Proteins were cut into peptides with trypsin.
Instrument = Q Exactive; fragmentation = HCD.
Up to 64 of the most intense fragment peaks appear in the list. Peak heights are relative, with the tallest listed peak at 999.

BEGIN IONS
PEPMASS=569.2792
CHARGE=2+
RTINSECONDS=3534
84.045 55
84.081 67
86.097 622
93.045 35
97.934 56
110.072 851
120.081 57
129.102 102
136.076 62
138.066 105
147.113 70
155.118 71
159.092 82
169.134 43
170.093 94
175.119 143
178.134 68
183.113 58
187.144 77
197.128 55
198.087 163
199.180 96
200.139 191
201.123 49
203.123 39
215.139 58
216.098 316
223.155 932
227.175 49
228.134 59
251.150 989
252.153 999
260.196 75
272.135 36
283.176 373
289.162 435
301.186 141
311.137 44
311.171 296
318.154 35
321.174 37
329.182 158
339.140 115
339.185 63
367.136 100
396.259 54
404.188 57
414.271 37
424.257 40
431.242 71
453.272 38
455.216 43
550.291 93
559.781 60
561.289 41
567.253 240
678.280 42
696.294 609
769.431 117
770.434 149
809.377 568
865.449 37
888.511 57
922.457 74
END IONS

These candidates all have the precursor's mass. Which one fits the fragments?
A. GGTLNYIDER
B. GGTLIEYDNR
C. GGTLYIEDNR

Answer: B
Matched b and y ions: 5 for A, 9 for B and 7 for C.

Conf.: confident
Peak labels:
imm E-H2O: 84.045
imm L/I: 86.097
imm Y: 136.076
y1: 175.119
b3-H2O: 198.087
b3: 216.098
y2-NH3: 272.135
y2: 289.162
a4: 301.186
b4-H2O: 311.171
b4: 329.182
y3: 404.188
b5-H2O: 424.257
y4: 567.253
y5-H2O: 678.280
y5: 696.294
y6: 809.377
y7: 922.457